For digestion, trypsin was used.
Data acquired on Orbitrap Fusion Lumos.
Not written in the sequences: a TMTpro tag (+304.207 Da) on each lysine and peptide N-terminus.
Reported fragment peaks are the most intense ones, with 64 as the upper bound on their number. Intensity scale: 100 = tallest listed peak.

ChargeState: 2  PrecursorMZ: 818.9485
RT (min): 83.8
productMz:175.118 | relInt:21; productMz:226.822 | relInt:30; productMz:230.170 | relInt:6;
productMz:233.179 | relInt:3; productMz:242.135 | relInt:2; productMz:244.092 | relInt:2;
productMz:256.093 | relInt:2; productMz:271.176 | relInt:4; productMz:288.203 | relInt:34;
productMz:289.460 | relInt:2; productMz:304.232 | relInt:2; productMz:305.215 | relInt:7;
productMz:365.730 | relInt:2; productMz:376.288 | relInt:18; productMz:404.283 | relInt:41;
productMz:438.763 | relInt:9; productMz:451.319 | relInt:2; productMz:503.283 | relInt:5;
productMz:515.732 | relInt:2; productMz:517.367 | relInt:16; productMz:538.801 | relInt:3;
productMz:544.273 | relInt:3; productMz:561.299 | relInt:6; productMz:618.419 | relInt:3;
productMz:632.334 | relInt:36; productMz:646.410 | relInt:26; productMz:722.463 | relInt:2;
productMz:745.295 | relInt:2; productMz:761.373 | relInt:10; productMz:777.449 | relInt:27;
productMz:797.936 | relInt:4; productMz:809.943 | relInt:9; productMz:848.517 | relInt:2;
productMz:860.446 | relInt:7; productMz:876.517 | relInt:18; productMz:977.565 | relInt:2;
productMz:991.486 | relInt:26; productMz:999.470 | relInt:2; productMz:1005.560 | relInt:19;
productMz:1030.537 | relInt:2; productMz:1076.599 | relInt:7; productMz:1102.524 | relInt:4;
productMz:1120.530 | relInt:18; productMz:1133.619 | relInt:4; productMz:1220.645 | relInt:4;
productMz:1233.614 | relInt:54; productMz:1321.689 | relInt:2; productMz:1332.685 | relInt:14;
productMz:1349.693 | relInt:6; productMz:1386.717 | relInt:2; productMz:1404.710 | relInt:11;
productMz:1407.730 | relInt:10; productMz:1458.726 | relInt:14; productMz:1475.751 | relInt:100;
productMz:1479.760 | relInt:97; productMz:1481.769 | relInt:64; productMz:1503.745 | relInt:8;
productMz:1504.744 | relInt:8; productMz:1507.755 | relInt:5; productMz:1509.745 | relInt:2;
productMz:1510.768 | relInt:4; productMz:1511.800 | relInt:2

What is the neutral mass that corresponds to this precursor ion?
Neutral mass = 2 × (m/z − 1.00728) = 1635.882 Da.

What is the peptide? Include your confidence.
#1 VLEMVEAGSELR	0.99

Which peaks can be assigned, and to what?
mz,ion
175.118,y1
271.176,y2-NH3
288.203,y2
305.215,tag ion
376.288,a1
404.283,b1
517.367,b2
544.273,y5-NH3
561.299,y5
618.419,a3
632.334,y6
646.410,b3
761.373,y7
777.449,b4
809.943,precursor-H2O 2+
848.517,a5
860.446,y8
876.517,b5
977.565,a6
991.486,y9
1005.560,b6
1076.599,b7
1102.524,y10-H2O
1120.530,y10
1133.619,b8
1220.645,b9
1233.614,y11
1349.693,b10

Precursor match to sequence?
The theoretical value, m/z 818.9486, yields a relative error of -0.1 ppm.